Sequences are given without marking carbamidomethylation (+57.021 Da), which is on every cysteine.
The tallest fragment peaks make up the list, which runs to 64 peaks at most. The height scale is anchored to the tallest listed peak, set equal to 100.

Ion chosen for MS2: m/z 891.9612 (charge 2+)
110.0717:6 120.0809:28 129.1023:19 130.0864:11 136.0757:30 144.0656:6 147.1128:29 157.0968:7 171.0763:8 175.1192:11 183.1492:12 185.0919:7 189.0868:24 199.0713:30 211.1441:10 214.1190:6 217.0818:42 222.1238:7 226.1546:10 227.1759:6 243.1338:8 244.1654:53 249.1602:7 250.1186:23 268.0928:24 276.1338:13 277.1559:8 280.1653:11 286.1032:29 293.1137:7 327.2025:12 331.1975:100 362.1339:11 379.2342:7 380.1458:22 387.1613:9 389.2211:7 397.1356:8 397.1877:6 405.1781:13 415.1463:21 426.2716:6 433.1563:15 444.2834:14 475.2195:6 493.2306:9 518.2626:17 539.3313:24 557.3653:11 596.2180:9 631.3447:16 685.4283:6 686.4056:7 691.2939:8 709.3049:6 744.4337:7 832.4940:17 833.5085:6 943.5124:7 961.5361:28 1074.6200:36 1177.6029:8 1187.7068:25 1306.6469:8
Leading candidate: DTSEYLLEFQLLSPK, confident, 99%
Molecular formula: C82H127N17O27 | Calculated monoisotopic mass: 1781.9087 Da | Matched intensity: 75% | Stretches of unproven order: D1-T2, S3-E4
Fragment matches:
110.0717 6 unknown
120.0809 28 immonium F
129.1023 19 y1-18
130.0864 11 y1-17
136.0757 30 immonium Y
144.0656 6 unknown
147.1128 29 y1
157.0968 7 int SP-28
171.0763 8 unknown
175.1192 11 unknown
183.1492 12 unknown
185.0919 7 int SP
189.0868 24 a2
199.0713 30 b2-18
211.1441 10 unknown
214.1190 6 unknown
217.0818 42 b2
222.1238 7 unknown
226.1546 10 y2-18
227.1759 6 int LL
243.1338 8 int LE
244.1654 53 y2
249.1602 7 int YL-28
250.1186 23 unknown
268.0928 24 unknown
276.1338 13 int FQ
277.1559 8 int YL
280.1653 11 unknown
286.1032 29 b3-18
293.1137 7 int EY
327.2025 12 unknown
331.1975 100 y3
362.1339 11 int SEY-18
379.2342 7 unknown
380.1458 22 int SEY
387.1613 9 unknown
389.2211 7 int FQL
397.1356 8 unknown
397.1877 6 unknown
405.1781 13 int EFQ
415.1463 21 b4-18
426.2716 6 y4-18
433.1563 15 b4
444.2834 14 y4
475.2195 6 unknown
493.2306 9 int SEYL
518.2626 17 int LEFQ
539.3313 24 unknown
557.3653 11 y5
596.2180 9 b5
631.3447 16 unknown
685.4283 6 y6
686.4056 7 unknown
691.2939 8 b6-18
709.3049 6 b6
744.4337 7 unknown
832.4940 17 y7
833.5085 6 unknown
943.5124 7 unknown
961.5361 28 y8
1074.6200 36 y9
1177.6029 8 unknown
1187.7068 25 y10
1306.6469 8 unknown

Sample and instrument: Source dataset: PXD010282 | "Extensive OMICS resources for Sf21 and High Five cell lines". The study's record names Spodoptera frugiperda and Trichoplusia ni. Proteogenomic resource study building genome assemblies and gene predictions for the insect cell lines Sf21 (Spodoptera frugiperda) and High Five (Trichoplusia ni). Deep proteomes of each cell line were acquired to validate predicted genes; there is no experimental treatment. Cell pellets lysed by sonication in RapiGest, reduced/alkylated, TCA precipitated, LysC/trypsin digested, HLB desalted, offline high-pH RP fractionation into 10 pooled fractions; nanoLC-MS/MS DDA HCD on Orbitrap Fusion Lumos. Cleaved with trypsin. Processing: isotope clusters collapsed and converted to charge 1; other peaks left as measured.